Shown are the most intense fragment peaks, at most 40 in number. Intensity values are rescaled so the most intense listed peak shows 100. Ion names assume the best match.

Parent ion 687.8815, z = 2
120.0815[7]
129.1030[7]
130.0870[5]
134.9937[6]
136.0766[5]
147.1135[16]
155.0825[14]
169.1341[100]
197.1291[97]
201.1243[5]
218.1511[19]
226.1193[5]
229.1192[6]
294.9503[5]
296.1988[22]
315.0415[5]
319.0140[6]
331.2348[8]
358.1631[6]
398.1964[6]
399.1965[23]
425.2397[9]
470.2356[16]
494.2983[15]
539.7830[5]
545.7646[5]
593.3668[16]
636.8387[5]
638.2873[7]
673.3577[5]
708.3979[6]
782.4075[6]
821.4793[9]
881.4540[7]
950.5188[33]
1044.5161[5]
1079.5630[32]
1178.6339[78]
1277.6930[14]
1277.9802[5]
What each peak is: y1-18 129.1030; y1-17 130.0870; immonium Y 136.0766; y1 147.1135; a2 169.1341; b2 197.1291; y2-17 201.1243; y2 218.1511; int. VQ[+0.9840] 229.1192; b3 296.1988; y3 331.2348; int. VQ[+0.9840]E 358.1631; b4 425.2397; y4 494.2983; y5 593.3668; y6 708.3979; y7 821.4793; b8 881.4540; y8 950.5188; b9 1044.5161; y9 1079.5630; y10 1178.6339; y11 1277.6930
Putative peptide: PVVQ[+0.9840]EIDVYLAK [firm]
Formula: C64H103N13O20; Explained intensity: 80%; Backbone bonds with an ion: 11 of 11; Protein: DNA-directed RNA polymerase III subunit RPC5 (POLR3E, Q9NVU0); Protein positions: 8-19; Protein's organism: Homo sapiens; Precursor neutral mass: 1373.748 Da; Stretches of unproven order: none

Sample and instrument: The sample was obtained from Homo sapiens. The spectra were recorded with HCD fragmentation.